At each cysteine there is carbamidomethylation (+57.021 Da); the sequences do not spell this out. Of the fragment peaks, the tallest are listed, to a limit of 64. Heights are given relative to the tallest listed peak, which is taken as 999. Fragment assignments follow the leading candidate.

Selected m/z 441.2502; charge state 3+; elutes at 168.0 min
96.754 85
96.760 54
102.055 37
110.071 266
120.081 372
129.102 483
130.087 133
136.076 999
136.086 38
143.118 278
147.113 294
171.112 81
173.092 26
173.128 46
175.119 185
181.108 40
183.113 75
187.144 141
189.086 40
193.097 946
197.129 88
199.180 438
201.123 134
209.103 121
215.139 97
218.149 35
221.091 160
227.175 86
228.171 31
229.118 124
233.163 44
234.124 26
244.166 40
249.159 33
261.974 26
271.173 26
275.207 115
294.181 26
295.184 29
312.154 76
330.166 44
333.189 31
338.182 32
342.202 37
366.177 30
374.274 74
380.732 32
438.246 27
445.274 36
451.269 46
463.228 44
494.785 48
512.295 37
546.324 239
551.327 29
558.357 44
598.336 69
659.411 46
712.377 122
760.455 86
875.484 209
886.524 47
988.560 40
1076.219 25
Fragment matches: 147.113 [y1 +K], 275.207 [y2 +K], 374.274 [y3 +V], 546.324 [y5 +GD], 659.411 [y6 +L], 760.455 [y7 +T], 380.732 [y7(2+)], 875.484 [y8 +D], 438.246 [y8(2+)], 988.560 [y9 +L], 494.785 [y9(2+)], 551.327 [y10(2+) +I], 221.091 [b2 +GY], 129.102 [y1-18], 130.087 [y1-17], 193.097 [a2], 143.118 [LG-28 internal], 171.112 [LG internal], 187.144 [TL-28 internal], 197.129 [TL-18 internal], 199.180 [IL-28 internal], 201.123 [LD-28 internal], 215.139 [TL internal], 227.175 [IL internal], 228.171 [VK internal], 229.118 [LD internal], 312.154 [LDT-18 internal], 330.166 [LDT internal], 342.202 [ILD internal], 136.076 [immonium Y]
Call: GYILDTLGDVKK
Confidence: confident
Chemical formula: C60H100N14O19; Precursor error: -0.1 ppm; Share of listed intensity explained: 72%; Residues whose order the peaks leave open: G1-Y2, G8-D9

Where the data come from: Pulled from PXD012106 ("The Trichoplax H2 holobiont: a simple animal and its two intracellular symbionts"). The sample is from Trichoplax sp. H2. Conditions of this sample: material: whole animals. Enzyme used for proteolysis: trypsin. The peptide ions were fragmented by HCD; the mass spectrometer was Q Exactive.